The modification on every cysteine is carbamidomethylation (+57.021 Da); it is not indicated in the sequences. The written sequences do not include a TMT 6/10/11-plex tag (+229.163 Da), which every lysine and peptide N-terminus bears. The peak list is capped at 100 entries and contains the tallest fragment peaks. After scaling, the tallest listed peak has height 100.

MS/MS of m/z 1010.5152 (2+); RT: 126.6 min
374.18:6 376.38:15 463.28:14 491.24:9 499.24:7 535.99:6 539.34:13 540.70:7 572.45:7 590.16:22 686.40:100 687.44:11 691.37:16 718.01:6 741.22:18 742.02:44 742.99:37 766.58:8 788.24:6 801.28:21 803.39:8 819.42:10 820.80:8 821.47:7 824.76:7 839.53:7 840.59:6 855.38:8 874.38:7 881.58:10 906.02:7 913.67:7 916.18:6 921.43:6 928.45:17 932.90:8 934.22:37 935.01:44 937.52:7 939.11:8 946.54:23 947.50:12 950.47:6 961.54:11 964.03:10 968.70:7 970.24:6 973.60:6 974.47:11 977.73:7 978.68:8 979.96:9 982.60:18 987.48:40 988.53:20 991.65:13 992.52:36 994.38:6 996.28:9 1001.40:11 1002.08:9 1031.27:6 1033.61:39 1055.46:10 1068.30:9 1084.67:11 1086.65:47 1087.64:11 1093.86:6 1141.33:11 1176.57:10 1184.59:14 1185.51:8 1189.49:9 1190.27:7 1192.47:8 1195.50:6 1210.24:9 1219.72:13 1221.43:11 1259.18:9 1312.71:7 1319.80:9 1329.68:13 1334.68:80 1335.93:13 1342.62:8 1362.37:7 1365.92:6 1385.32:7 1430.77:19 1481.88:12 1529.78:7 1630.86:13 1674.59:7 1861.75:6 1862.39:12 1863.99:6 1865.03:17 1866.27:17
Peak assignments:
376.38 → y1+
539.34 → y2+
686.40 → y3+
987.48 → y5+
1086.65 → y6+
1329.68 → y8+
1430.77 → y9+
1529.78 → y10+
1630.86 → y11+
491.24 → b2+
590.16 → b3+
691.37 → b4+
819.42 → b5+
934.22 → b6+
1033.61 → b7+
1219.72 → b8+
1334.68 → b9+
1481.88 → b10+
1184.59 → y7-NH3+
1312.71 → y8-NH3+
572.45 → b3-H2O+
463.28 → a2+
801.28 → y4+ or b5-H2O+
1001.40 → p-H2O++
687.44 → y3+ M+1
988.53 → y5+ M+1
1087.64 → y6+ M+1
1185.51 → y7-NH3+ M+1
Match: CTVTQDVWDFYK (prob. 0.99)
Mods: only the fixed ones; Chemical formula: C87[13C]8H140N18[15N]2O26S; Explained intensity: 45%; Backbone bonds with an ion: 11 of 11; Protein match: Narbonolide/10-deoxymethynolide synthase PikA1 (PAPYR_8948, A0ABQ8U9J5); Residues: 6879-6890; Measured neutral mass: 2019.016 Da

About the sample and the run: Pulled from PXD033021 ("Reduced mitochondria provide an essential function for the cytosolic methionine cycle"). In terms of species, the sample is from Paratrimastix pyriformis. Recorded for this sample: material: cells; tmt channels: differential centrifugation subcellular fractions (LOPIT). Enzymatic digestion was performed using trypsin. Fragmentation: CID; instrument: Orbitrap Fusion. Fragment masses are of low resolution, good to about 0.5 m/z.